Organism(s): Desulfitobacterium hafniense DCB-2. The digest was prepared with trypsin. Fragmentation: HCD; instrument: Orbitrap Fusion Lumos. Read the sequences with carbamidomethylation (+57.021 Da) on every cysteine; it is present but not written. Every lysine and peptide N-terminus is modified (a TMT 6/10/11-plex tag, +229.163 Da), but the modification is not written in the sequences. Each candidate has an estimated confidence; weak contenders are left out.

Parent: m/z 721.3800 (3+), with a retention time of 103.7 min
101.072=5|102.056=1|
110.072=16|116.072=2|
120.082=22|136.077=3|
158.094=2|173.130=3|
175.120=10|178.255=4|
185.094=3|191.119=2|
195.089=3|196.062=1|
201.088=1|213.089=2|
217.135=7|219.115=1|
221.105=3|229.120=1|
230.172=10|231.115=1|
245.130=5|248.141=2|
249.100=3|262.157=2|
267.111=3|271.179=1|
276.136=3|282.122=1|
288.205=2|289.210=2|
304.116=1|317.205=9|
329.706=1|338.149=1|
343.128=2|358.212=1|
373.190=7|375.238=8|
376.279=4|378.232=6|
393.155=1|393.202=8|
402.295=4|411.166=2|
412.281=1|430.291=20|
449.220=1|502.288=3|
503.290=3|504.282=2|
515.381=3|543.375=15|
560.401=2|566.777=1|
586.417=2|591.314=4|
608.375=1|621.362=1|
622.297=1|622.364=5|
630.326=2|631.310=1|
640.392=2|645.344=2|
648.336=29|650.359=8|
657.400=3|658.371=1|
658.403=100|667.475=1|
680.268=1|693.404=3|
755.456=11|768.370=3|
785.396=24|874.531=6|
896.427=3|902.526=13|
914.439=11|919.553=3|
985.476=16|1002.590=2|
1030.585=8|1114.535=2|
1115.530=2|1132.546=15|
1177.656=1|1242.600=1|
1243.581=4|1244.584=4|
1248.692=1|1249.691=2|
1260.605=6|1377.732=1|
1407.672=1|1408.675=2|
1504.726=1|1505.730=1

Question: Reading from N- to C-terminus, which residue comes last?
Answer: Arginine (R)

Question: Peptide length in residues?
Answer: Number of residues: 17.

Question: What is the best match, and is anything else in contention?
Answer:
#1 SLIDPFQFAEHGSESIR: very strong, 99%

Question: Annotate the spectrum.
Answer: 101.072 imm Q | 102.056 imm E | 110.072 imm H | 120.082 imm F | 158.094 y1-17 | 175.120 y1 | 185.094 int. DP-28 | 191.119 int. FA-28 | 195.089 int. HG | 201.088 int. AE | 213.089 int. DP | 217.135 int. PF-28 | 219.115 int. FA | 229.120 int. ID | 230.172 cleaved tag | 245.130 int. PF | 248.141 int. FQ-28 | 249.100 int. EH-18 | 267.111 int. EH | 271.179 y2-17 | 276.136 int. FQ | 282.122 int. HGS | 288.205 y2 | 289.210 a1 | 304.116 int. SES | 317.205 b1 | 338.149 int. AEH | 358.212 y3-17 | 373.190 int. PFQ | 375.238 y3 | 393.202 y7^2+ | 402.295 a2 | 411.166 int. EHGS | 412.281 b2-18 | 430.291 b2 | 504.282 y4 | 515.381 a3 | 543.375 b3 | 566.777 y10^2+ | 591.314 y5 | 622.297 y11-17^2+ | 630.326 y6-18 | 631.310 y6-17 | 640.392 b4-18 | 648.336 y6 | 658.403 b4 | 755.456 b5 | 768.370 y7-17 | 785.396 y7 | 874.531 a6 | 896.427 y8-18 | 902.526 b6 | 914.439 y8 | 985.476 y9 | 1002.590 a7 | 1030.585 b7 | 1114.535 y10-18 | 1115.530 y10-17 | 1132.546 y10 | 1177.656 b8 | 1242.600 y11-18 | 1243.581 y11-17 | 1244.584 y11-17 isotope | 1248.692 b9 | 1249.691 b9 isotope | 1260.605 y11 | 1377.732 b10 | 1407.672 y12 | 1408.675 y12 isotope | 1504.726 y13 | 1505.730 y13 isotope

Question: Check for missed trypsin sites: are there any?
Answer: None were missed.

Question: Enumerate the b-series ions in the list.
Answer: b1, b2, b3, b4, b5, b6, b7, b8, b9 and b10.